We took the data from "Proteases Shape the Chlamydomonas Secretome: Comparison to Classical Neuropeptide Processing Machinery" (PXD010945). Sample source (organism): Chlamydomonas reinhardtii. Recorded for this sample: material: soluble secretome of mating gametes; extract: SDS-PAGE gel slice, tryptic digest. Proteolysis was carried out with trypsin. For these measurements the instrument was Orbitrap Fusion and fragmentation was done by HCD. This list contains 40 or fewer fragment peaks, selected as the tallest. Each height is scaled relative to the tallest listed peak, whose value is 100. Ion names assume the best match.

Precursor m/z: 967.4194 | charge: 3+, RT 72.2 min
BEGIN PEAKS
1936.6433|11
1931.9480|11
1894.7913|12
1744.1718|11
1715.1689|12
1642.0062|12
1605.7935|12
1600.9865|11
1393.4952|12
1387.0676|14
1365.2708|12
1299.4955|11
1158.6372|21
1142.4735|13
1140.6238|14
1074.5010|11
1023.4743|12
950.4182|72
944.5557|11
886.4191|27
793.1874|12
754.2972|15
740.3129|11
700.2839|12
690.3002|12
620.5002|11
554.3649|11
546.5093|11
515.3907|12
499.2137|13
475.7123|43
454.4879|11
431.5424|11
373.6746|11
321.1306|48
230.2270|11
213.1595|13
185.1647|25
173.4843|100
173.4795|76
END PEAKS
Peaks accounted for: 754.30 y6 | 950.42 y8 | 475.71 y8++ | 213.16 b2 | 690.30 y6-CH4SO | 886.42 y8-CH4SO | 185.16 a2
Peptide: VIEEFC(cam)DQGDREAAC(cam)GLPVSAM(ox)C(cam)NR
Probability correct: 60%
Precursor neutral mass: 2899.236 Da